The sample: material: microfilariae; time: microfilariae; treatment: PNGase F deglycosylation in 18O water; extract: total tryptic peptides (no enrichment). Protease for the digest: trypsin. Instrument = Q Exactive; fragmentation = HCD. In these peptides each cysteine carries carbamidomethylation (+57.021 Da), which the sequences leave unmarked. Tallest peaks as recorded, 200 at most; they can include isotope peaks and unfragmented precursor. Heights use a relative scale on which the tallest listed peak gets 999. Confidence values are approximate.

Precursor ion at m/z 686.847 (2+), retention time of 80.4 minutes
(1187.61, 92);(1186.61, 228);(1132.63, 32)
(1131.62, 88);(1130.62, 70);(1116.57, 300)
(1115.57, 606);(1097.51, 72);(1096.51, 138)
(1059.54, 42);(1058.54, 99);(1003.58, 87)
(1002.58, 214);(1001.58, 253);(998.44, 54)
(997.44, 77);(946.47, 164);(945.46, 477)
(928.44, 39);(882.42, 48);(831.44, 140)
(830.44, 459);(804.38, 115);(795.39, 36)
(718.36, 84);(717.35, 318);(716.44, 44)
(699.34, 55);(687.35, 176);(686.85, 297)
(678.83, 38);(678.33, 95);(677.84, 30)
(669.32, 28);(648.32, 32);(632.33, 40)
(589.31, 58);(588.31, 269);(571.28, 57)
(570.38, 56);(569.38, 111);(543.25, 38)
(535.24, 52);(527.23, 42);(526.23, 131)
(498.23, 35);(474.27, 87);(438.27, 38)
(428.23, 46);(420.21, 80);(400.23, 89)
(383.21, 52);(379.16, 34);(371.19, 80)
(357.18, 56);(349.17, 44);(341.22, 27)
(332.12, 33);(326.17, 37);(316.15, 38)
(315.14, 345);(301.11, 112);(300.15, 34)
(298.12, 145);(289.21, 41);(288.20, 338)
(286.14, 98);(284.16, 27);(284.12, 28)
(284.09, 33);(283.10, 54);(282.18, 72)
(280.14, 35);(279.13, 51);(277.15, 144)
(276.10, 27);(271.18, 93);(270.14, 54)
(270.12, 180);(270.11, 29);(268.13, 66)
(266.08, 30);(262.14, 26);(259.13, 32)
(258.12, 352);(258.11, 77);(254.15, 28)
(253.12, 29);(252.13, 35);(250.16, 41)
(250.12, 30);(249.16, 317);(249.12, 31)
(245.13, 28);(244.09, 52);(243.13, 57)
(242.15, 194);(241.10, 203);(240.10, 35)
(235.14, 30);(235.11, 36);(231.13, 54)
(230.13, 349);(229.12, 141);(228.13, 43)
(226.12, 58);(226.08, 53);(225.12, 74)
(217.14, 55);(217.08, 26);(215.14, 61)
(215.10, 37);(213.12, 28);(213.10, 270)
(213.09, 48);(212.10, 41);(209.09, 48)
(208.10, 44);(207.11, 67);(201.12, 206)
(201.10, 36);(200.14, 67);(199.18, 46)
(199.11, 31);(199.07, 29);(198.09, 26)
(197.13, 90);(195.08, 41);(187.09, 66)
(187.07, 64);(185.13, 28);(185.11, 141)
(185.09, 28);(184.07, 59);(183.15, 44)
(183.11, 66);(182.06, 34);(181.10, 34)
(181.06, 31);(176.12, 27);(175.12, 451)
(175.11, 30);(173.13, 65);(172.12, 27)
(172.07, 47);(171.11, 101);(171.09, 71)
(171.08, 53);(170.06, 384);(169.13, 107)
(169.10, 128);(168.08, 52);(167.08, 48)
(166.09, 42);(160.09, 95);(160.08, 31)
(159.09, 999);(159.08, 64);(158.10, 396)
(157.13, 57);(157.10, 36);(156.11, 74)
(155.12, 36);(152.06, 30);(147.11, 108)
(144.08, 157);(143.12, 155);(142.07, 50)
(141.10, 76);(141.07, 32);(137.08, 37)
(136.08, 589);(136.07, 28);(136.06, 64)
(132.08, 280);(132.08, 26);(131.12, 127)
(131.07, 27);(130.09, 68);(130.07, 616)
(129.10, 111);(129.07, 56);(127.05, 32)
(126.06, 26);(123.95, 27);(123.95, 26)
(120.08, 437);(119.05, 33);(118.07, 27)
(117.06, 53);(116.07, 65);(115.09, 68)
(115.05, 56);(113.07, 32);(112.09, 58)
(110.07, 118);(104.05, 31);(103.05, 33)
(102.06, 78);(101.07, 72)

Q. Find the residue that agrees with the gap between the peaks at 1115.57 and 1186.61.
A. gap=71.04; residue=alanine (A); residue mass=71.04

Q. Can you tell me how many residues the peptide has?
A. Its length is 12 residues.

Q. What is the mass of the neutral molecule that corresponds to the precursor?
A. Computed: 1371.679 Da. Method: (m/z − 1.00728) × 2.

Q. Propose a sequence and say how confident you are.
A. WAGLDLENGEIR, 99%

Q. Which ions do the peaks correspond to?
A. y1 = 175.12; y2 = 288.20; y4 = 474.27; y5 = 588.31; y6 = 717.35; y7 = 830.44; y8 = 945.46; y9 = 1058.54; y10 = 1115.57; y11 = 1186.61; b2 = 258.12; b3 = 315.14; b4 = 428.23; b5 = 543.25; y2-NH3 = 271.18; y5-NH3 = 571.28; y6-H2O = 699.34; y8-NH3 = 928.44; a2 = 230.13; a4 = 400.23; precursor-H2O 2+ = 677.84; precursor-NH3 2+ = 678.33; precursor 2+ = 686.85; int(AGL) = 242.15; int(ENG-H2O) = 283.10; int(GLD) = 286.14; int(GEI) = 300.15; int(ENG) = 301.11; int(LEN) = 357.18; imm E = 102.06; imm R-NH3 = 112.09; imm W = 159.09; imm W isotope = 160.09; y1 isotope = 176.12; a2 isotope = 231.13; b2 isotope = 259.13; y2 isotope = 289.21; b3 isotope = 316.15; y5 isotope = 589.31; precursor-NH3 2+ isotope = 678.83; precursor 2+ isotope = 687.35; y6 isotope = 718.36; y7 isotope = 831.44; y8 isotope = 946.47; y10 isotope = 1116.57; y11 isotope = 1187.61
Likely also present: LYVDSFIDASDK (2+), giving y1 = 147.11; y2 = 262.14; b2 = 277.15; y3 = 349.17; y4 = 420.21; y5 = 535.24; y6 = 648.32; y7 = 795.39; y8 = 882.42; y9 = 997.44; y10 = 1096.51